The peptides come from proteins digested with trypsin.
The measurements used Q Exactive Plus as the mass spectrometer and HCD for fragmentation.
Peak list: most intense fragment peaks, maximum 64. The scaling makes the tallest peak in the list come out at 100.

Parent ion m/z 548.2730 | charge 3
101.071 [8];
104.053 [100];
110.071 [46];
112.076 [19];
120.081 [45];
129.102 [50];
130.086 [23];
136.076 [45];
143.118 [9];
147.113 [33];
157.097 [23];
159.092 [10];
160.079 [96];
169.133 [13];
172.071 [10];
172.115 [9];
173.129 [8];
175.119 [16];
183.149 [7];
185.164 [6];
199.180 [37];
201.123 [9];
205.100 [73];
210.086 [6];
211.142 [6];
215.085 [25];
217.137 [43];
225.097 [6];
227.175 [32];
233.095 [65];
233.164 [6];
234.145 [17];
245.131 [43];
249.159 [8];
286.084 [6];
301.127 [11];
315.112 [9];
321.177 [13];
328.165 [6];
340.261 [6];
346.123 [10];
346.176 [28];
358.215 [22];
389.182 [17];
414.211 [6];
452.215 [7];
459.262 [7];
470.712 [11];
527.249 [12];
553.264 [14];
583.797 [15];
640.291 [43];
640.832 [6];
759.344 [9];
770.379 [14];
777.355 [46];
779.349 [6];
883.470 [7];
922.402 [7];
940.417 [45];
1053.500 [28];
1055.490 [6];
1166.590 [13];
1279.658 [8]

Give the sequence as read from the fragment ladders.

The precursor at m/z 548.2730 with charge 3+ has a neutral mass of 1641.797 Da.

y series, C-terminal residue first, counted from water plus a proton (19.018):
y1 147.113: +128.095 = K
y2 234.145: +87.032 = S
y3 321.177: +87.032 = S
y4 452.215: +131.038 = M
y5 553.264: +101.049 = T
y6 640.291: +87.027 = S
y7 777.355: +137.064 = H
y8 940.417: +163.062 = Y
y9 1053.500: +113.083 = L/I
y10 1166.590: +113.090 = L/I
y11 1279.658: +113.068 = L/I
What is left from the last y ion to MH+: 363.15 = a gap, not read here

From these steps alone: [363.15 Da]LLLYHSTMSSK. L stands for leucine or isoleucine, which have the same mass.

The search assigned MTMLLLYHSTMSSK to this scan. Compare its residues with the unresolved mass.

363.15 Da is MTM, whose residues add up to 363.129.
Calculated mass 1641.793 Da; observed 1641.797 Da.

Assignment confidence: very high
Assignments: 104.053 is immonium M, 110.071 is immonium H, 129.102 is y1-H2O, 130.086 is y1-NH3, 136.076 is immonium Y, 147.113 is y1, 199.180 is LL-CO internal, 205.100 is a2, 215.085 is b2-H2O, 217.137 is ML-CO internal, 225.097 is HS internal, 227.175 is LL internal, 233.095 is b2, 234.145 is y2, 245.131 is ML internal, 301.127 is YH internal, 321.177 is y3, 340.261 is LLL internal, 346.123 is b3-H2O, 346.176 is TML internal, 358.215 is MLL internal, 389.182 is y7^2+, 414.211 is LYH internal, 452.215 is y4, 459.262 is TMLL internal, 470.712 is y8^2+, 553.264 is y5, 583.797 is y10^2+, 640.291 is y6, 759.344 is y7-H2O, 777.355 is y7, 922.402 is y8-H2O, 940.417 is y8, 1053.500 is y9, 1166.590 is y10, 1279.658 is y11